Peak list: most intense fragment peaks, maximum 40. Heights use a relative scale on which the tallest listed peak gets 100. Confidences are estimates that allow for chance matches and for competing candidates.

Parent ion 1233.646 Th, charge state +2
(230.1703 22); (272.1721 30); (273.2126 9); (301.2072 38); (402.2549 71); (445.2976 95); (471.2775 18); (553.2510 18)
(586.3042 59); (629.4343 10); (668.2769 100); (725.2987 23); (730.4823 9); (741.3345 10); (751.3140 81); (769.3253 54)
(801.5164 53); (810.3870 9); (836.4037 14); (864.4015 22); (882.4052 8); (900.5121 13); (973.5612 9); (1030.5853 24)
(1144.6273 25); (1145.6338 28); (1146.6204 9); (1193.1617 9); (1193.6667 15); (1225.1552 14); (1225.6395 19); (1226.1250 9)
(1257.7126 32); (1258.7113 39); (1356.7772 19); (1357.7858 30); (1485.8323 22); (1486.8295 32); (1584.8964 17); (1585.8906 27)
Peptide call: [+229.1629]-ATC[+47.9847]DTIVEVLNGGDATK[+229.1629]PR - probable
Modified residues: a TMT 6/10/11-plex tag on the N-terminus, trioxidation on C3 and a TMT 6/10/11-plex tag on K17 | Share of listed intensity explained: 73% | Neutral mass: 2465.277 Da | Order not fixed by the main ion series: G13-D14, P18-R19
Assigned peaks:
668.28	b4
751.31	b5-18
402.25	b2
769.33	b5
801.52	y5
1258.71	y10 isotope
301.21	b1
1486.83	y12 isotope
1257.71	y10
272.17	y2
1357.79	y11 isotope
1145.63	y9 isotope
1585.89	y13 isotope
1144.63	y9
1030.59	y8
230.17	tag ion
864.40	b6-18
1485.83	y12
1356.78	y11
553.25	b3
1584.90	y13
629.43	y3
741.33	a5
973.56	y7
273.21	a1
730.48	y4
882.41	b6

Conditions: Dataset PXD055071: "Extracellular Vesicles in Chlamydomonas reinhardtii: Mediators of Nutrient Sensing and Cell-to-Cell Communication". The sample was sourced from Chlamydomonas reinhardtii. Experimental condition: material: extracellular vesicles from culture medium. Proteolysis: trypsin. Acquisition details: instrument Orbitrap Fusion, fragmentation HCD.